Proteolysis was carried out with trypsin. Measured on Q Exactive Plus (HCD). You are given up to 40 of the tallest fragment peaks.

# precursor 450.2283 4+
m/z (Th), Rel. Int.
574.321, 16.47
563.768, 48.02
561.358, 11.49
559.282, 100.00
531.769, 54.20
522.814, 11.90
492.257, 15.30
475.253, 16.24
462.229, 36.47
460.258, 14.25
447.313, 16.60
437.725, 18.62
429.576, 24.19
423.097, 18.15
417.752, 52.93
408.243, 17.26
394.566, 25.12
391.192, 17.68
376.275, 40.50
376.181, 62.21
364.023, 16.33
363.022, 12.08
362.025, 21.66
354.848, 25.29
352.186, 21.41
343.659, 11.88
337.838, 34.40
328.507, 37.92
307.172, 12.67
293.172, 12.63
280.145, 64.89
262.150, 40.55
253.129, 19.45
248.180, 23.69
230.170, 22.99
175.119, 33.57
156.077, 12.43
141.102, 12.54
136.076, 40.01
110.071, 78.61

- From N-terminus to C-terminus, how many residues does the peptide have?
  14 residues.

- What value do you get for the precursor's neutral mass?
  The value is 1796.884 Da, the product of (m/z − 1.00728) and 4.

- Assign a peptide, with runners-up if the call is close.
  [+229.1629]-M[+15.9949]VHGFGHDLPAESR, 99%

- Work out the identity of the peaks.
  175.119 y1, 262.150 y2, 391.192 y3, 462.229 y4, 559.282 y5, 280.145 y5++, 307.172 b3++, 437.725 b6++, 337.838 b7+++, 563.768 b8++, 376.181 b8+++, 110.071 immonium H, 230.170 whole tag

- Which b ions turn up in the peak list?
  b3, b6, b7 and b8.

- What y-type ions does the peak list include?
  y1, y2, y3, y4 and y5.

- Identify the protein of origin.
  Thiosulfate reductase (E8L03_06385, A0ABX6NEI8), residues 646 to 659 (not unique: other genes encoding it, 1).

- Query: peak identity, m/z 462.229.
  m/z 462.229, ion y4, the last 4 residues (AESR), charge 1+.